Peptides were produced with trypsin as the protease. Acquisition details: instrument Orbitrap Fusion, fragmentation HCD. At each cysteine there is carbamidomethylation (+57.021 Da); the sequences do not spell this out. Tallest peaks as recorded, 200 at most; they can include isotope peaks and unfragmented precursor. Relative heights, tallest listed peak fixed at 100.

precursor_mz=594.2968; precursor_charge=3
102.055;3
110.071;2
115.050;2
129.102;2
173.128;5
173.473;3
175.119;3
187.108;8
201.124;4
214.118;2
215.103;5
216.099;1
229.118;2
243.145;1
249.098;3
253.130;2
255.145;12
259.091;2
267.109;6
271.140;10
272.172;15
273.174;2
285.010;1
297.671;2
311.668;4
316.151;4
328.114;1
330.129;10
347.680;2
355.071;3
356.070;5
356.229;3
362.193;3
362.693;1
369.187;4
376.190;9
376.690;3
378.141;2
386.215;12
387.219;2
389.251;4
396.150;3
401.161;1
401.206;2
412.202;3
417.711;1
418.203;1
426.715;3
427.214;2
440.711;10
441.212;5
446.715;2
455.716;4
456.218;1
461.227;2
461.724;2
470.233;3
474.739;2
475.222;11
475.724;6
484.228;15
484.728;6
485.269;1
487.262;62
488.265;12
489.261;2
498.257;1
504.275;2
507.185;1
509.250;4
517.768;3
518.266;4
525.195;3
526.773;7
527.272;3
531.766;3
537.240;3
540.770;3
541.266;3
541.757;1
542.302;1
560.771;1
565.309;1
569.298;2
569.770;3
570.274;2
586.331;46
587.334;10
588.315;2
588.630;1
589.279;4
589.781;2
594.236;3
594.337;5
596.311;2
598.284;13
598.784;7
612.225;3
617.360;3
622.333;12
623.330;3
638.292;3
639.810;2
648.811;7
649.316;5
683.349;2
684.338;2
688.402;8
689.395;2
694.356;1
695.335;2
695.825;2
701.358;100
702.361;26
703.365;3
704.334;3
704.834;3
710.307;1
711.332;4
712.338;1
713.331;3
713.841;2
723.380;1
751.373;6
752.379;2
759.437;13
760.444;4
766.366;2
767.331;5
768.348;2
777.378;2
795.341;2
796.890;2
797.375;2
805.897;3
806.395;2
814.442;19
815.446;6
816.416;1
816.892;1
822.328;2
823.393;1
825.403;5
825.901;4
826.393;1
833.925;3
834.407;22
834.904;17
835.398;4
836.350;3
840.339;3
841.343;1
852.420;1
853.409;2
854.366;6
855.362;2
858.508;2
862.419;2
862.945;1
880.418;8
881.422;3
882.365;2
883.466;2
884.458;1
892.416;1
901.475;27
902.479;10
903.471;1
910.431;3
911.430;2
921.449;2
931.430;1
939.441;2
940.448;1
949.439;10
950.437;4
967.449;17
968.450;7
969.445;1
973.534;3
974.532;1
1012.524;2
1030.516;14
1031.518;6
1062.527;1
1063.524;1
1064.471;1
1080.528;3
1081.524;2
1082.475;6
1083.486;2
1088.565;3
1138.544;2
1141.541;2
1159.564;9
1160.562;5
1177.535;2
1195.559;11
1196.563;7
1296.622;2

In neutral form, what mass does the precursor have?
1779.869 Da. Working: subtract the proton mass 1.00728 from the m/z, then multiply by 3.

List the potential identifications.
IK(+114.04)EHEESLDVTNPR
Est. probability: 0.99

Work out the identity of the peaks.
175.119 y1
272.172 y2
386.215 y3
487.262 y4
586.331 y5
701.358 y6
814.442 y7
901.475 y8
1030.516 y9
1159.564 y10
1296.622 y11
648.811 y11^2
713.331 y12^2
834.407 y13^2
356.229 b2
485.269 b3
622.333 b4
311.668 b4^2
751.373 b5
376.190 b5^2
880.418 b6
440.711 b6^2
967.449 b7
484.228 b7^2
1080.528 b8
540.770 b8^2
1195.559 b9
598.284 b9^2
255.145 y2-NH3
369.187 y3-NH3
470.233 y4-NH3
683.349 y6-H2O
684.338 y6-NH3
883.466 y8-H2O
1141.541 y10-H2O
639.810 y11-H2O^2
704.334 y12-H2O^2
825.403 y13-H2O^2
949.439 b7-H2O
475.222 b7-H2O^2
1062.527 b8-H2O
531.766 b8-H2O^2
589.279 b9-H2O^2
594.337 a4
723.380 a5
852.420 a6
588.630 precursor-NH3^3
173.128 internal SL-CO
187.108 internal DV-CO
201.124 internal SL
215.103 internal DV
216.099 internal TN
229.118 internal LD
249.098 internal EH-H2O
259.091 internal EE
267.109 internal EH
316.151 internal SLD
378.141 internal EHE-H2O
396.150 internal EHE
509.250 internal K(+114.04)EH
525.195 internal EHEE
638.292 internal K(+114.04)EHE
102.055 E immonium
110.071 H immonium
273.174 y2 iso1
376.690 b5^2 iso1
387.219 y3 iso1
441.212 b6^2 iso1
475.724 b7-H2O^2 iso1
484.728 b7^2 iso1
488.265 y4 iso1
541.266 b8^2 iso1
587.334 y5 iso1
589.781 b9-H2O^2 iso1
598.784 b9^2 iso1
649.316 y11^2 iso1
702.361 y6 iso1
703.365 y6 iso2
704.834 y12-H2O^2 iso1
752.379 b5 iso1
815.446 y7 iso1
825.901 y13-H2O^2 iso1
834.904 y13^2 iso1
881.422 b6 iso1
902.479 y8 iso1
950.437 b7-H2O iso1
968.450 b7 iso1
1031.518 y9 iso1
1063.524 b8-H2O iso1
1081.524 b8 iso1
1160.562 y10 iso1
1196.563 b9 iso1